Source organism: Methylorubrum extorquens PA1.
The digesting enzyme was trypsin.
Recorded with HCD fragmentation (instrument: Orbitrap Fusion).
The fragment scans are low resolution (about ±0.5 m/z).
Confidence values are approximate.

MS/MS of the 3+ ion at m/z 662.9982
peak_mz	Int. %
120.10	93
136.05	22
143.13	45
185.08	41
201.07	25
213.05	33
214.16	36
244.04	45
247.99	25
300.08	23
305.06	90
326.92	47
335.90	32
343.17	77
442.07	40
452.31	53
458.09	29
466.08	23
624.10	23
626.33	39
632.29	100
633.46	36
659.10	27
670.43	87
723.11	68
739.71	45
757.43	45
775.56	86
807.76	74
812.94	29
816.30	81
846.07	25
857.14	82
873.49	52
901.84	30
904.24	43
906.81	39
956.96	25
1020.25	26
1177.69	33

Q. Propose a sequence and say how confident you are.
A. {"LAAALDAIADGTFSPDDPAR": 0.99}

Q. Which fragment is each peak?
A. 120.10 imm(F), 185.08 b2, 335.90 y6^2, 343.17 y3, 458.09 y4, 626.33 b7, 659.10 b14^2, 670.43 y6, 757.43 y7, 901.84 y18^2, 904.24 y8, 906.81 b19^2, 1177.69 y11

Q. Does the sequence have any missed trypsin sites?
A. Zero.

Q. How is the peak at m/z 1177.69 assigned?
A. The peak at m/z 1177.69 is y11: the last 11 residues (DGTFSPDDPAR), charge 1+.